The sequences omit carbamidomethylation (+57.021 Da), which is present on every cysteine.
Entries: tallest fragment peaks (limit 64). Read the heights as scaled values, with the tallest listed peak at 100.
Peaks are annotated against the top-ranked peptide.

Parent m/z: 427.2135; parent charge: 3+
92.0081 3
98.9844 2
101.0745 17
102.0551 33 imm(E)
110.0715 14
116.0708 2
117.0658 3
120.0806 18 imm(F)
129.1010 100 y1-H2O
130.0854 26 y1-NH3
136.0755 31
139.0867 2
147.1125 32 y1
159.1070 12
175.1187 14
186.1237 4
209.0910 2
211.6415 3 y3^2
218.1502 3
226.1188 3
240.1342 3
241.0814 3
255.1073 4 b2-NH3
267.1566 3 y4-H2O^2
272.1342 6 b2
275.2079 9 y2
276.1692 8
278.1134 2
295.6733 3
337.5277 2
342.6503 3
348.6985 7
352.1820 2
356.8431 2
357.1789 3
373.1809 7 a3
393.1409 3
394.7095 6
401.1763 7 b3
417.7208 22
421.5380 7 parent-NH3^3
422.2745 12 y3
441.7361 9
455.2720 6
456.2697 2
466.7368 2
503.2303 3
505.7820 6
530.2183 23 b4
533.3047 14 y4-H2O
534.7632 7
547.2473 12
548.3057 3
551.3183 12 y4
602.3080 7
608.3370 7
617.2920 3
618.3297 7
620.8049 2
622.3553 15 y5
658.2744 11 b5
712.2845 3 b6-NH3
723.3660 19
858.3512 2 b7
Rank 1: DREEQAEFKK
Assignment confidence: confident, 99%
Runners-up: nothing close
Modified residues: none | Chemical formula: C54H86N16O20 | Calculated mass: 1278.6204 Da | Cleavages seen: 8 of 9 | Precursor neutral mass: 1278.619 Da | Order taken from the database: D1-R2

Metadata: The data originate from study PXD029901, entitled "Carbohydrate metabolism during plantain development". The sample comes from Musa AAB Group. Recorded for this sample: material: fruit pulp; extract: phenol extraction, ammonium acetate precipitation, tryptic digest. enzyme=trypsin. Data were collected on Q Exactive.